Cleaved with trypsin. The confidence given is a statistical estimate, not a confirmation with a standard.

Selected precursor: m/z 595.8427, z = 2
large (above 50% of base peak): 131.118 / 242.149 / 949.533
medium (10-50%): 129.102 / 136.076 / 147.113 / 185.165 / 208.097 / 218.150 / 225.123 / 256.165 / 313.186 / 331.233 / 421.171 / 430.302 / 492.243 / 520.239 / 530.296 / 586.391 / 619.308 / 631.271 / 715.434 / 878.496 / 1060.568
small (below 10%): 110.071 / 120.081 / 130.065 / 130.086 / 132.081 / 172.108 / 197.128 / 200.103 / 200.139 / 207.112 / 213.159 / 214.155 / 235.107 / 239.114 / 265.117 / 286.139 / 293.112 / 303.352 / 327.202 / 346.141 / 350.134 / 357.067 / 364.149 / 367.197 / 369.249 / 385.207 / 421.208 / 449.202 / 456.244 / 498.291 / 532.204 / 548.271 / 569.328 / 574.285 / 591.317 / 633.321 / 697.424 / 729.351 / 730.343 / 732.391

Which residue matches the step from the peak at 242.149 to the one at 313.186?
The distance between the peaks is 71.037, which fits the residue mass of alanine (A), 71.037.

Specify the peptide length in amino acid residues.
The peptide is 11 residues long.

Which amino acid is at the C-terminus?
That is lysine (K).

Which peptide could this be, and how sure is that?
* LQAYEGVVIAK (confidence 99%)

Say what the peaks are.
y1-18 = 129.102, y1-17 = 130.086, imm Y = 136.076, y1 = 147.113, internal QA-28 = 172.108, internal VI-28 = 185.165, internal QA = 200.103, y2-18 = 200.139, internal AY-28 = 207.112, internal VI = 213.159, a2 = 214.155, y2 = 218.150, b2-17 = 225.123, internal AY = 235.107, b2 = 242.149, internal GVV = 256.165, internal YE-28 = 265.117, internal EGV = 286.139, internal YE = 293.112, b3 = 313.186, y3 = 331.233, internal AYE-18 = 346.141, internal YEG = 350.134, internal AYE = 364.149, internal GVVI = 369.249, internal EGVV = 385.207, internal AYEG = 421.171, y4 = 430.302, internal YEGV = 449.202, y10-18(2+) = 530.296, y6 = 586.391, y7-18 = 697.424, y7 = 715.434, y8 = 878.496, y9 = 949.533, y10-17 = 1060.568